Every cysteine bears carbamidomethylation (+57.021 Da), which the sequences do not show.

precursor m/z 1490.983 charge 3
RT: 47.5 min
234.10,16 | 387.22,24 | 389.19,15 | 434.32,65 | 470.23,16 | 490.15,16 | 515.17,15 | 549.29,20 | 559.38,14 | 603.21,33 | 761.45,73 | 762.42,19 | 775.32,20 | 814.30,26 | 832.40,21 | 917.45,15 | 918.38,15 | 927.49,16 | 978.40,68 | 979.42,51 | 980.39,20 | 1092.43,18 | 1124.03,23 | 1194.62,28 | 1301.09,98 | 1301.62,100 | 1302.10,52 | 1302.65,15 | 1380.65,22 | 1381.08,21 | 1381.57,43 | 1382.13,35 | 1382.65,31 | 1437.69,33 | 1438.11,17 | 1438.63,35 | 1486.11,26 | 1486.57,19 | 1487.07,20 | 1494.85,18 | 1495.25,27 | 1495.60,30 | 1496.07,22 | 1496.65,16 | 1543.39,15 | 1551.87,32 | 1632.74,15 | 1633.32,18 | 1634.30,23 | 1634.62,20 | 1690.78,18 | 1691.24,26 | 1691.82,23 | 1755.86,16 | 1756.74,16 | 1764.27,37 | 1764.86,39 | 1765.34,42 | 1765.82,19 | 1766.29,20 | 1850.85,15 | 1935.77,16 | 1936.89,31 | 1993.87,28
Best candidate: LSADTDGDGIFDYLDLCPTRPETYNGFQDTDGCPDDSISK
Probability correct: 0.90
Other candidates: nothing close
Modifications: only the fixed ones | Formula: C189H280N48O74S2 | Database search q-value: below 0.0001 | Species: Nitrosopumilus maritimus | Precursor neutral mass: 4469.927 Da | Order not shown by the fragments: L1-D4, T5-D6, G7-D8, I10-F11, Y13-L14, D15-L16, C17-Y24, N25-F27, Q28-D29, T30-D31, G32-C33, P34-D35, S37-I38, S39-K40
Fragment assignments: y2 (234.10), y4 (434.32), y5 (549.29), y7 (761.45), y9 (978.40), y11 (1194.62), y13 (1437.69), y16 (1755.86), y24++ (1380.65), y26++ (1494.85), y28++ (1632.74), b4 (387.22), b6 (603.21), b8 (775.32), b9 (832.40), b11 (1092.43), b5-H2O (470.23), b9-H2O (814.30), b10-H2O (927.49), a10 (917.45), y7 iso1 (762.42), y9 iso1 (979.42), y16 iso1 (1756.74)

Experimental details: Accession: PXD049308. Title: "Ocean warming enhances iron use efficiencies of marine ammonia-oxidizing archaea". The sample originates from Nitrosopumilus maritimus SCM1. Proteolytic enzyme: trypsin. What were the spectra measured on? Orbitrap Fusion. Fragments were measured at unit resolution, so match them within 0.5 m/z.